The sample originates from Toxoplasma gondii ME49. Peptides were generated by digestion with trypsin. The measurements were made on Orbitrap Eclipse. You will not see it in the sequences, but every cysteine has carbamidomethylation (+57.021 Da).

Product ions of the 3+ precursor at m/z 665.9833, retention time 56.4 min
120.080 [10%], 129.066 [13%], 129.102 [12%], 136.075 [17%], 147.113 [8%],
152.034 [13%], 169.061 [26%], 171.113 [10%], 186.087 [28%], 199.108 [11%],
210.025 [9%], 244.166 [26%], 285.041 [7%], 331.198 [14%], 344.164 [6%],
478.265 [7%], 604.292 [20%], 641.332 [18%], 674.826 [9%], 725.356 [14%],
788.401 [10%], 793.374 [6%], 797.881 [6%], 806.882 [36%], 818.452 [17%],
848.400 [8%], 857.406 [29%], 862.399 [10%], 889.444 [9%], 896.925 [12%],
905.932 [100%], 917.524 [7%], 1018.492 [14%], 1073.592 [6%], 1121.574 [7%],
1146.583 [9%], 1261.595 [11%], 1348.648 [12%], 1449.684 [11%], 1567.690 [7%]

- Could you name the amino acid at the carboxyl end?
  Lysine (K)

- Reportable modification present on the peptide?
  Modifications to report: none.

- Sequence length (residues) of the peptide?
  Number of residues: 17.

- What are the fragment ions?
  147.113 (y1); 244.166 (y2); 331.198 (y3); 478.265 (y4); 641.332 (y5); 788.401 (y6); 889.444 (y7); 1018.492 (y8); 1146.583 (y9); 1261.595 (y10); 1348.648 (y11); 674.826 (y11++); 1449.684 (y12); 725.356 (y12++); 806.882 (y13++); 857.406 (y14++); 905.932 (y15++); 604.292 (y15+++); 186.087 (b2); 129.102 (y1-H2O); 797.881 (y13-H2O++); 848.400 (y14-H2O++); 896.925 (y15-H2O++); 169.061 (b2-NH3); 171.113 (PT-CO internal); 199.108 (PT internal); 120.080 (imm F); 136.075 (imm Y)

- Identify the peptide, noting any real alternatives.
  #1 GQPTYTSDKETFYFSPK (confident)